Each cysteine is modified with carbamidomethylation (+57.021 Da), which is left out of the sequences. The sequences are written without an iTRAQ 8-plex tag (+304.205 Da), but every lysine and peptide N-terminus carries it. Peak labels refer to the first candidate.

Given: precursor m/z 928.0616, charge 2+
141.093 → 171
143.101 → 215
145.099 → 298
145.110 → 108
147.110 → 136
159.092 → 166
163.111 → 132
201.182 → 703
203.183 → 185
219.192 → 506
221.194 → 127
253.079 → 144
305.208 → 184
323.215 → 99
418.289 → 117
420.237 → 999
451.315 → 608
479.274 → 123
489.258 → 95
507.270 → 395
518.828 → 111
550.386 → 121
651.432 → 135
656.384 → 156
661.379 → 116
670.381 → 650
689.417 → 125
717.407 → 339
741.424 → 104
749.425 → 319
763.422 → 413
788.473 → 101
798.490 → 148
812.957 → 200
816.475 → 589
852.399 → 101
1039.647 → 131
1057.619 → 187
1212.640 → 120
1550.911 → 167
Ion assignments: 451.315 -> y1 +K, 550.386 -> y2 +V, 651.432 -> y3 +T, 1039.647 -> y6 +IQF, 420.237 -> b1 +D, 507.270 -> b2 +S, 717.407 -> b4 +PL, 816.475 -> b5 +V, 1057.619 -> b7 +IQ, 489.258 -> b2-H2O, 479.274 -> a2, 689.417 -> a4
Rank 1: DSPLVIQFTVK (confidence 0.99)
Formula: C72[13C]14H143N19[15N]2O23; Calculated mass: 1854.1076 Da; Cleavages seen: 8 of 10; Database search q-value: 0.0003; Precursor neutral mass: 1854.109 Da; Order not shown by the fragments: P3-L4, I6-Q7

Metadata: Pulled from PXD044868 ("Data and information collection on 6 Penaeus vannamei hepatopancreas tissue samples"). Origin (species): Penaeus vannamei. The sample: material: hepatopancreas; treatment: white spot syndrome virus infection; time: 12 h post infection. Digestion enzyme: trypsin. Mass spectrometer used: Q Exactive HF.